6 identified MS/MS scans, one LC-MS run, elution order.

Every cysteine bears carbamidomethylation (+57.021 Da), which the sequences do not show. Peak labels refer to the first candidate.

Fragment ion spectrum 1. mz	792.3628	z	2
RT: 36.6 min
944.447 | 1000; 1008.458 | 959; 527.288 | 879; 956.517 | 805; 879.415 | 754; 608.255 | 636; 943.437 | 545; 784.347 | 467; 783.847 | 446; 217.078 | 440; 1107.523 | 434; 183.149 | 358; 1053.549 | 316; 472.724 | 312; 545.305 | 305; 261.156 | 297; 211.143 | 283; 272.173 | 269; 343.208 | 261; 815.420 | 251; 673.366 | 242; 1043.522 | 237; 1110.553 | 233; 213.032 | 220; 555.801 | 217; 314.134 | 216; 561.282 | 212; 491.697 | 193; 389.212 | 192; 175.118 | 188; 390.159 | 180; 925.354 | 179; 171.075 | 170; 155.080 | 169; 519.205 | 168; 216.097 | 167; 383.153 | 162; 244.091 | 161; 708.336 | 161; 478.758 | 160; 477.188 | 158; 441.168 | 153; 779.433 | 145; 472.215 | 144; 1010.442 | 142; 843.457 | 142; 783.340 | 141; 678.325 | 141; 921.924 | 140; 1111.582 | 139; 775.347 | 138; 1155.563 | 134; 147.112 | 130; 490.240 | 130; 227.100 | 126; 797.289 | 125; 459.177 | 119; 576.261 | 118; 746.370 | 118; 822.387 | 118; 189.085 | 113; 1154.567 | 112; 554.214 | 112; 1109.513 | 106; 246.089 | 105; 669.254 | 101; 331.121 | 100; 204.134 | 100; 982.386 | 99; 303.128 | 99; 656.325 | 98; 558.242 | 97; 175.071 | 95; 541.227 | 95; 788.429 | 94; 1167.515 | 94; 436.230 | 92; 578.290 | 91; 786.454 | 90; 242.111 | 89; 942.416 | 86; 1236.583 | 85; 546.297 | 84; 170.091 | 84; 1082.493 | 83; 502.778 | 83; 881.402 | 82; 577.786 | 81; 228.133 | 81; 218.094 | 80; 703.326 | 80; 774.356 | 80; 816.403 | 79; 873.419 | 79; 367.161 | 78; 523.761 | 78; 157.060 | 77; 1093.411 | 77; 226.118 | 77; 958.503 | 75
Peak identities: y1 +R = 175.118, y2 +P = 272.173, y3 +A = 343.208, y4 +M(ox) = 490.240, y5 +A = 561.282, y6 +F = 708.336, y7 +N = 822.387, y8 +G = 879.415, y9 +E = 1008.458, y10 +V = 1107.523, b2 +SS = 175.071, b5 +SSQ = 477.188, b6 +V = 576.261, y10-CH4SO = 1043.522, b2-H2O = 157.060, b3-H2O = 244.091, b4-H2O = 331.121, b5-H2O = 459.177, b6-H2O = 558.242, parent-H2O++ = 783.340, parent-NH3++ = 783.847, int(SSQ) = 303.128, int(SSSQ) = 390.159, parent-NH3++ isotope = 784.347
Rank 1: SSSSQVEGNFAM(ox)APR
Estimated probability: 99%
Alternative assignments: nothing close
Calculated mass: 1582.7046 Da; Protein: Protein angel homolog 1 (ANGEL1, E1B8C9); Taxon: Bos taurus; Stretches of unproven order: S3-Q5

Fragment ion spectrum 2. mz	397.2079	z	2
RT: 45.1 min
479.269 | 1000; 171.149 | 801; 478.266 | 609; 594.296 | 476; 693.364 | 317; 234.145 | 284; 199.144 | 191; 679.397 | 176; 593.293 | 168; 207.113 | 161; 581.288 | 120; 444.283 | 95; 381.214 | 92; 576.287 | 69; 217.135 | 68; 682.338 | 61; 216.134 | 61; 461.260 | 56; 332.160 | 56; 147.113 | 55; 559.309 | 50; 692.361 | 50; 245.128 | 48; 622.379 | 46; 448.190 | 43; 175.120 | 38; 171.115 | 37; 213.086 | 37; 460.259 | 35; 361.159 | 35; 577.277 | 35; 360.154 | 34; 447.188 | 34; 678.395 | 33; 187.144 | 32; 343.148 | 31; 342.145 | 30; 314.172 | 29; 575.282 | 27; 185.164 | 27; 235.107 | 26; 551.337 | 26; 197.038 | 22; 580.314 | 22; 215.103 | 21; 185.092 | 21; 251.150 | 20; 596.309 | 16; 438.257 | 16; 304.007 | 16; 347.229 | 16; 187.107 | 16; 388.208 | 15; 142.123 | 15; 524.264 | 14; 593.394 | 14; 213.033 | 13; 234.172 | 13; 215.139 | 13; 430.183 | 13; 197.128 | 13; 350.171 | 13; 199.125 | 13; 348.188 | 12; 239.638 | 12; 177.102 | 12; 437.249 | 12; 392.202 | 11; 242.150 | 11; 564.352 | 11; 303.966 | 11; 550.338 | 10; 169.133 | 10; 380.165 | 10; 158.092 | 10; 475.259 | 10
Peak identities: y1 +K = 147.113, y2 +S = 234.145, y3 +L = 347.229, y4 +P = 444.283, y5 +D = 559.309, b2 +SF = 235.107, b4 +DP = 447.188, y2-H2O = 216.134, a2 = 207.113
Rank 1: SFDPLSK
Estimated probability: 90%
Alternative assignments: nothing close
Calculated mass: 792.4018 Da; Protein: Death-inducer obliterator 1 (DIDO1, E1BCR2); Taxon: Bos taurus; Stretches of unproven order: S1-F2
Likely also present: VVDPFSK (2+), giving b2 = 199.144, b3 = 314.172, y3 = 381.214, y4 = 478.266, y5 = 593.293, y6 = 692.361

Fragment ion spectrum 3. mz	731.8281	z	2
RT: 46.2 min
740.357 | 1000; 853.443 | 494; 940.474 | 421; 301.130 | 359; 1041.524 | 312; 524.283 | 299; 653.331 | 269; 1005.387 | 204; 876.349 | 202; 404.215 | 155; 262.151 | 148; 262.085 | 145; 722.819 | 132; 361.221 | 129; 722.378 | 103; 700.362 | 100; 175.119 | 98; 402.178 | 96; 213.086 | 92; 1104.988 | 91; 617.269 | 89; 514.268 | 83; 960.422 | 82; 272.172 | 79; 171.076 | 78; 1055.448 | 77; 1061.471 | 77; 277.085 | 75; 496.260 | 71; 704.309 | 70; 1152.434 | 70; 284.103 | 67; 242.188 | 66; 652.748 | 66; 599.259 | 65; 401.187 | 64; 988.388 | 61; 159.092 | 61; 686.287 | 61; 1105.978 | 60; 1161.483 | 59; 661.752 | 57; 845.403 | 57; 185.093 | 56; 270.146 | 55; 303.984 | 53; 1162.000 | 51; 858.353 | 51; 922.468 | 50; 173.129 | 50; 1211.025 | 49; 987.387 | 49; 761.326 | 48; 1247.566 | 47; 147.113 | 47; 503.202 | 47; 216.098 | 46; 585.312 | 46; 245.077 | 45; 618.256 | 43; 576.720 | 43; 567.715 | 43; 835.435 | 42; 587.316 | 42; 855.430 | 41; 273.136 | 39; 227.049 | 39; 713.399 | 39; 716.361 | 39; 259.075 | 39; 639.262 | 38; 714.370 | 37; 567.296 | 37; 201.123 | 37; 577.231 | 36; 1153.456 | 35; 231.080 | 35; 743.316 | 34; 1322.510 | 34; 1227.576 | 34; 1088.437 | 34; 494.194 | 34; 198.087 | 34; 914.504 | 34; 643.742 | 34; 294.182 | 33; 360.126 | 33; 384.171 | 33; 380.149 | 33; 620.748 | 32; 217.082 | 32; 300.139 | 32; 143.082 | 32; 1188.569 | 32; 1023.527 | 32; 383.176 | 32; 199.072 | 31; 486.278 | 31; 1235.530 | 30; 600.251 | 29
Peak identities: y1 +R = 175.119, y2 +P = 272.172, y5 +SEV = 587.316, y6 +E = 716.361, y7 +E = 845.403, y8 +D = 960.422, y9 +T = 1061.471, y10 +W = 1247.566, b2 +QS = 216.098, b3 +W = 402.178, b5 +TD = 618.256, b7 +EE = 876.349, b2-H2O = 198.087, b2-NH3 = 199.072, b3-H2O = 384.171, b5-H2O = 600.251, parent-H2O++ = 722.819, imm. W = 159.092
Rank 1: QSWTDEESEVPR
Estimated probability: 90%
Alternative assignments: nothing close
Calculated mass: 1461.6372 Da; Protein: Biorientation of chromosomes in cell division 1 like 1 (BOD1L1, A0AAA9T5M5); Taxon: Bos taurus; Stretches of unproven order: Q1-S2, S8-V10

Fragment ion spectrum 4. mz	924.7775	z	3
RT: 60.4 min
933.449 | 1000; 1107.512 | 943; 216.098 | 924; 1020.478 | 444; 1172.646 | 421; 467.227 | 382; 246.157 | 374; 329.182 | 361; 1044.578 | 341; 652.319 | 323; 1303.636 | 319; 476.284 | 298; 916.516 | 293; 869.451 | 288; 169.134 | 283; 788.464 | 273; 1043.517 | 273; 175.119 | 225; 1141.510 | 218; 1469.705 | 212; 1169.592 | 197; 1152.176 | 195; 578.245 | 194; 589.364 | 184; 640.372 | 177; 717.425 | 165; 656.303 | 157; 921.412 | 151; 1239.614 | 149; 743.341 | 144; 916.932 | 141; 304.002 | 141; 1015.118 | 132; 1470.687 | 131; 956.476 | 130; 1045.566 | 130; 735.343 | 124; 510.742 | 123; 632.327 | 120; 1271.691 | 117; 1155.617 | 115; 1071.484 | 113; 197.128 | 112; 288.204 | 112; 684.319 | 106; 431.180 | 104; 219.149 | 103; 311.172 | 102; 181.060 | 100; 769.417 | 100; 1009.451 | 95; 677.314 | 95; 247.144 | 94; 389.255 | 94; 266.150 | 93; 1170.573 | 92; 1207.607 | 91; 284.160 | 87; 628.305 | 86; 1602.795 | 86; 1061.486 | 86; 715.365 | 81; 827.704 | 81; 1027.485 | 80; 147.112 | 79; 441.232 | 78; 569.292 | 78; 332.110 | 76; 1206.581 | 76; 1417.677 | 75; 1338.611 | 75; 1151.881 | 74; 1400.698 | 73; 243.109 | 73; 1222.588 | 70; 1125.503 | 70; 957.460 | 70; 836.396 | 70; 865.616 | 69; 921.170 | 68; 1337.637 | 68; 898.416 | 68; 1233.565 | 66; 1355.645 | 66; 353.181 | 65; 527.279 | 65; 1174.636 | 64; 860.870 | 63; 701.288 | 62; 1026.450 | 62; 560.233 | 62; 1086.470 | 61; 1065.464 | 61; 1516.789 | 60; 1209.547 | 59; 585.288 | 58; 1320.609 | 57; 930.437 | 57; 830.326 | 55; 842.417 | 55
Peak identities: y1 +R = 175.119, y2 +L = 288.204, y7 = 836.396, y8 +P = 933.449, y8++ = 467.227, y9 +S = 1020.478, y9++ = 510.742, y10 +S = 1107.512, y11 +V = 1206.581, y12 +P = 1303.636, y12++ = 652.319, y13 +N = 1417.677, b2 +SQ = 216.098, b3 +L = 329.182, b5 +PT = 527.279, b6 +L = 640.372, b7 +E = 769.417, b13 = 1355.645, b14 +N = 1469.705, y8-CH4SO = 869.451, y9-CH4SO = 956.476, y10-CH4SO = 1043.517, b3-H2O = 311.172, b13-H2O = 1337.637, b13-NH3 = 1338.611, int(PV-CO) = 169.134, int(PV) = 197.128, int(QN) = 243.109, int(PVS-H2O) = 266.150, int(PVS) = 284.160, int(PTLE) = 441.232, int(PTLEQ) = 569.292, int(PTLEQD) = 684.319
Rank 1: SQLPTLEQDGGTQNPVSSPGM(ox)SQELR
Estimated probability: 99%
Alternative assignments: nothing close
Calculated mass: 2771.3032 Da; Protein: Transcriptional coactivator YAP1 (YAP1, F1MK73); Taxon: Bos taurus; Stretches of unproven order: S1-Q2, P4-T5, Q8-Q13, G20-E24
Likely also present: VFSDEVQQQAQLSTIR (2+), giving b2 = 247.144, y3 = 389.255, y4 = 476.284, b5 = 578.245, y5 = 589.364, b6 = 677.314, y6 = 717.425, y7 = 788.464, y8 = 916.516, y9 = 1044.578, b9 = 1061.486, y10 = 1172.646

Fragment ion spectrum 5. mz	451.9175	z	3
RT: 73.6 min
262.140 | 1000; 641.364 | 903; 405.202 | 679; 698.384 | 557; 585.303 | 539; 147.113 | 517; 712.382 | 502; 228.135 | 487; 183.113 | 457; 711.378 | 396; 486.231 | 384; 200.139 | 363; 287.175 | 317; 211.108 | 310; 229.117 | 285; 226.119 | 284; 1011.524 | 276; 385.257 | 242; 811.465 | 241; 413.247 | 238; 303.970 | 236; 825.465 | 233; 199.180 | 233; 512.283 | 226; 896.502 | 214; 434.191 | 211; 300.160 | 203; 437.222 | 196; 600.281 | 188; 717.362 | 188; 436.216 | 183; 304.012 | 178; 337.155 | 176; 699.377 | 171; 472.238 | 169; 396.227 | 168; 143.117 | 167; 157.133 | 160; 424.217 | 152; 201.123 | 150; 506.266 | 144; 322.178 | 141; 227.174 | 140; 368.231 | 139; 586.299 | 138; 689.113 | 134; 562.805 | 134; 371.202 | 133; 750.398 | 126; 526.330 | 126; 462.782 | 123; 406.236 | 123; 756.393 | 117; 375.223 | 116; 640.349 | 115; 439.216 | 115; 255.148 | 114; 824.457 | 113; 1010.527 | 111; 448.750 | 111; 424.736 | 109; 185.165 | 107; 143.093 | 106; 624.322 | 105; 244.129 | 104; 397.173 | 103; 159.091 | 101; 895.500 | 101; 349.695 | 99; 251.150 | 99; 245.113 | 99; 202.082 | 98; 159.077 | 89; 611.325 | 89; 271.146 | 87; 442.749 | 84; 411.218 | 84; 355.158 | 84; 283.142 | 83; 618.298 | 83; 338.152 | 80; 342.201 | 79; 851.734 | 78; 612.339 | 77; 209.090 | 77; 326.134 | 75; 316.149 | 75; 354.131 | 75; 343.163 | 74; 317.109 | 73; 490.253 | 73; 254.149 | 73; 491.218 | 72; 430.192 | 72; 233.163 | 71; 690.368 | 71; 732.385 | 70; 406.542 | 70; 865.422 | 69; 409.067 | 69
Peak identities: y1 +K = 147.113, y3 +SH = 371.202, y4 +D = 486.231, y5 +V = 585.303, y6 +L = 698.384, y6++ = 349.695, y7 +L = 811.465, y7++ = 406.236, y8++ +L = 462.782, b2 +NS = 202.082, b3 +D = 317.109, b4 +L = 430.192
Rank 1: NSDLLLLVDSHK
Estimated probability: 99%
Alternative assignments: nothing close
Calculated mass: 1352.7300 Da; Protein: Protein GOLM2 (GOLM2, A2VE10); Taxon: Bos taurus; Stretches of unproven order: N1-S2, S10-H11
Likely also present: LNLDALAQHLDK (3+), giving b2 = 228.135, y2 = 262.140, y3 = 375.223, y4 = 512.283, y6 = 711.378, y7 = 824.457, y8 = 895.500, y9 = 1010.527

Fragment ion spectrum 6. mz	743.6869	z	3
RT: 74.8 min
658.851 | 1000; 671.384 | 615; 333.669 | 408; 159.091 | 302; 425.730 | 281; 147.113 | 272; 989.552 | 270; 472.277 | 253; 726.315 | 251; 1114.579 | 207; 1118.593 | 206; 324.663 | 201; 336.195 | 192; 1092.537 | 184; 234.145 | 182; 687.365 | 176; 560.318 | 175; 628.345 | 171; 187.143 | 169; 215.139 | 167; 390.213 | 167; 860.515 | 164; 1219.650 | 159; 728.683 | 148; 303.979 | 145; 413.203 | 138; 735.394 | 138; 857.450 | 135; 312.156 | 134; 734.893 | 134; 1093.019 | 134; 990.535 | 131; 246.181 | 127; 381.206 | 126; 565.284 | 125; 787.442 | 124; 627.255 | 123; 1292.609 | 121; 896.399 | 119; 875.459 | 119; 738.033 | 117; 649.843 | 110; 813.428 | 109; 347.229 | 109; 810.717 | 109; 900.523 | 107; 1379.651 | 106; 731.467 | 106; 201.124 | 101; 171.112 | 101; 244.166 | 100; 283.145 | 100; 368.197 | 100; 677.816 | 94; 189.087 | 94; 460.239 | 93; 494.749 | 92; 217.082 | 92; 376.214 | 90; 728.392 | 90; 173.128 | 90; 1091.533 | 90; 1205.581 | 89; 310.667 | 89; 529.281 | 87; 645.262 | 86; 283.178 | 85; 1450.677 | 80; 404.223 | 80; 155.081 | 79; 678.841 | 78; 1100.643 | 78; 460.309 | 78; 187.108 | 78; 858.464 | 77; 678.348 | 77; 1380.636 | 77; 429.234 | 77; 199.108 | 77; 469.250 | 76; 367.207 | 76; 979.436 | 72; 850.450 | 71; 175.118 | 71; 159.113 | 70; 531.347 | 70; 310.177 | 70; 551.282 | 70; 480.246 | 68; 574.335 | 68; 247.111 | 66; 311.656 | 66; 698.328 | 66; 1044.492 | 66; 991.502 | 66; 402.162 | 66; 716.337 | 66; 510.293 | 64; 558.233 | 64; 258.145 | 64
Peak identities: y1 +R = 175.118, y6 = 574.335, y7 +P = 671.384, y7++ = 336.195, y8 +W = 857.450, y8++ = 429.234, y11 +SGL = 1114.579, imm. W = 159.091
Rank 1: NQQDGQLEDSSGLWPGAGTIR
Estimated probability: 90%
Alternative assignments: nothing close
Calculated mass: 2228.0458 Da; Protein: GDP-mannose pyrophosphorylase A (GMPPA, A0A3Q1LUY6); Taxon: Bos taurus; Stretches of unproven order: N1-S10, S11-L13, G16-I20
Likely also present: RVDGHTLASSNTDFAFSLYK (3+), giving y1 = 147.113, y2 = 310.177, y4 = 510.293, b5 = 565.284, y6 = 728.392, b8 = 850.450, y7 = 875.459, y9 = 1091.533, y10 = 1205.581, y11 = 1292.609, y12 = 1379.651, y13 = 1450.677

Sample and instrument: organism=Bos taurus. Digestion of the proteins employed trypsin. Peptides were fragmented with HCD and the spectra were recorded on Q Exactive.